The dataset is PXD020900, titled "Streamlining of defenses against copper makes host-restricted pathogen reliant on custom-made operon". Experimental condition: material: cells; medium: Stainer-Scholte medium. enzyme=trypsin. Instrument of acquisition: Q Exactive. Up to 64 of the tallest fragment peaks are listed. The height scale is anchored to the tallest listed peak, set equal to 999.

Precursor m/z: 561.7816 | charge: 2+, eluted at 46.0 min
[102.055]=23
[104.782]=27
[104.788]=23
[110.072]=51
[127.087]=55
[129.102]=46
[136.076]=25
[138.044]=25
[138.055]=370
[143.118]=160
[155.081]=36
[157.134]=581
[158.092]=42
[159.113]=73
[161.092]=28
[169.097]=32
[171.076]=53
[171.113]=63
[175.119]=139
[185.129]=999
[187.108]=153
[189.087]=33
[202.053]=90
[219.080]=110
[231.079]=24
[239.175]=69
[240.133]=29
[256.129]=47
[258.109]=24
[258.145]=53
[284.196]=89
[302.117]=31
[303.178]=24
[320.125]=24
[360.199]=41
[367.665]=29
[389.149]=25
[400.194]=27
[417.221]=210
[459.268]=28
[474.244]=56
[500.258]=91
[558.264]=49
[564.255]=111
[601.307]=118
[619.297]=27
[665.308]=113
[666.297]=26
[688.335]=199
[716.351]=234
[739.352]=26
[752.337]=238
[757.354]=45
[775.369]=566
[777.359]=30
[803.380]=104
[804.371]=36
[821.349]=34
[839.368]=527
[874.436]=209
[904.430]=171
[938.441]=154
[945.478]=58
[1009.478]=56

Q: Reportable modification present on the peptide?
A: Yes. What should be reported: oxidation on M7.

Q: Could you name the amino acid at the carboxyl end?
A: Arginine, R.

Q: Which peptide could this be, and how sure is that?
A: LAVSSTM[Oxidation]GGGAR (confidence 0.99)

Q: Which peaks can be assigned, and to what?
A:
  175.119 y1
  303.178 y3
  360.199 y4
  417.221 y5
  564.255 y6
  665.308 y7
  752.337 y8
  839.368 y9
  938.441 y10
  1009.478 y11
  185.129 b2
  284.196 b3
  158.092 y1-NH3
  400.194 y5-NH3
  500.258 y6-CH4SO
  601.307 y7-CH4SO
  367.665 y8-H2O++
  775.369 y9-CH4SO
  821.349 y9-H2O
  874.436 y10-CH4SO
  945.478 y11-CH4SO
  688.335 b7-H2O
  157.134 a2
  143.118 int. AV-CO
  159.113 int. VS-CO
  161.092 int. ST-CO
  169.097 int. VS-H2O
  171.076 int. ST-H2O
  171.113 int. AV
  187.108 int. VS
  189.087 int. ST
  240.133 int. AVS-H2O
  258.145 int. AVS

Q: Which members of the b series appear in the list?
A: b2 and b3.

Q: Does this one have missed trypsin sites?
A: No.